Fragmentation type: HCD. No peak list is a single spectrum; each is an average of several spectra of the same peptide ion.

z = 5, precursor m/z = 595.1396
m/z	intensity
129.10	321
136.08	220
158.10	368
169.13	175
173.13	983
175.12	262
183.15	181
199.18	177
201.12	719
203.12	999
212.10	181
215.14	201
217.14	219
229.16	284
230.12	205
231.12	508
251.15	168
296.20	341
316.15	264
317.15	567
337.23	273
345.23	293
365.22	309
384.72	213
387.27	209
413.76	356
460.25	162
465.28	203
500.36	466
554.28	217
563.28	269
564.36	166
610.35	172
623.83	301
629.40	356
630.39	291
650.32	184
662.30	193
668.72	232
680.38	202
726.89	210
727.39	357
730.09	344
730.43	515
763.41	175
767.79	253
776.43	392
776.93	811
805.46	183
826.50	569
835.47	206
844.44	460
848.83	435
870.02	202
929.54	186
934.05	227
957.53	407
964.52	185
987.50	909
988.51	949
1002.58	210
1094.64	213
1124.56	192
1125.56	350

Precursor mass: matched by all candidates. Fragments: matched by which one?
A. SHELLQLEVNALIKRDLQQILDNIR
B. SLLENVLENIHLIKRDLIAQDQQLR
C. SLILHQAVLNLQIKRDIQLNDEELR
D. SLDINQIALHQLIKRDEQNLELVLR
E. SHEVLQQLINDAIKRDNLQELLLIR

D, sequence SLDINQIALHQLIKRDEQNLELVLR. Matching b and y ions: 1 for A, 2 for B, 3 for C, 13 for D and 1 for E.

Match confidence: 99%
Fragment annotation: a2 173.13, b2 201.12, y18^3 M+1 730.43, y4 500.36, y5 629.40, y18^3 730.09, b3 316.15, y1 175.12, y19^3 767.79, y16^3 668.72, y15^2 934.05, y18^2 1094.64, y16^2 1002.58, y3 387.27, y14^2 870.02